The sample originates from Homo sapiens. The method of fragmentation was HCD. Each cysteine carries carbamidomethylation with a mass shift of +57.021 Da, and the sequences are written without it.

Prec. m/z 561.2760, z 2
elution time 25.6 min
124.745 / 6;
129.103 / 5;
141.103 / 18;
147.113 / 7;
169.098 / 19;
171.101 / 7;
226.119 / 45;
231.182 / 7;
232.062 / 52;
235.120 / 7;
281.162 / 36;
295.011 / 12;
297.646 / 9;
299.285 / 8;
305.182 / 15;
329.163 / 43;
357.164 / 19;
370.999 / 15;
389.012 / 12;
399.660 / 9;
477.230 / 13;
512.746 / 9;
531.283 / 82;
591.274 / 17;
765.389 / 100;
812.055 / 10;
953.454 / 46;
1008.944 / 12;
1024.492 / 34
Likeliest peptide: PAGMPHPETGK
Confidence: high, 99%
Modifications: none
Calculated mass: 1120.5335 Da
Matched intensity: 71%
Species: Homo sapiens
Neutral mass: 1120.537 Da
Interpreted peaks:
765.389: y7
531.283: y5
953.454: y9
226.119: b3
329.163: a4
1024.492: y10
169.098: b2
357.164: b4
141.103: a2
591.274: b6
305.182: y3
477.230: y9^2+
512.746: y10^2+
235.120: int(PH)
147.113: y1
129.103: y1-18